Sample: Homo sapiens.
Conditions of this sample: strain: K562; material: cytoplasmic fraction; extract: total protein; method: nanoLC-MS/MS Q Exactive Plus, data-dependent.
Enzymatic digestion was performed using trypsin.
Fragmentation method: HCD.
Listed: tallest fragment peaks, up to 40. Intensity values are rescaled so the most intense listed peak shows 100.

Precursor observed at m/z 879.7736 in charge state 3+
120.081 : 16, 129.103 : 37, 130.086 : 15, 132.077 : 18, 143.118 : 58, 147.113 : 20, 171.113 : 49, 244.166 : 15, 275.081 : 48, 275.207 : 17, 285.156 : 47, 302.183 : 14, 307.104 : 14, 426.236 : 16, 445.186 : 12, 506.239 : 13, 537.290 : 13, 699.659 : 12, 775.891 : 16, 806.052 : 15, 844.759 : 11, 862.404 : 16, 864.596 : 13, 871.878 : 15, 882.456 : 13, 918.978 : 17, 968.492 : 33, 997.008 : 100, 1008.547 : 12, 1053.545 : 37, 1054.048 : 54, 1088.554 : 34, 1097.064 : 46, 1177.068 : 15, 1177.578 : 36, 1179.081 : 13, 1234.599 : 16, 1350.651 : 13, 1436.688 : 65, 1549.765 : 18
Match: VANC(cam)SLGTATIISENLNNEVMMKK
Probability: 99%
Modified residues: carbamidomethylation on C4
Share of listed intensity explained: 75%
Protein match: Rab11 family-interacting protein 1 (RAB11FIP1, Q6WKZ4)
Taxon: Homo sapiens
Order taken from the database: V1-A2, T8-A9, T10-I11, S13-V20
Peak assignments:
129.103,y1-H2O
130.086,y1-NH3
143.118,a2
147.113,y1
171.113,b2
275.081,int NC(cam)
275.207,y2
285.156,b3
445.186,b4
537.290,y4
862.404,y7-NH3
882.456,y15 2+
968.492,y17 2+
997.008,y18 2+
1053.545,y19 2+
1054.048,y19 2+ iso1
1088.554,b11
1097.064,y20 2+
1177.068,y21 2+
1177.578,y21 2+ iso1
1436.688,y12
1549.765,y13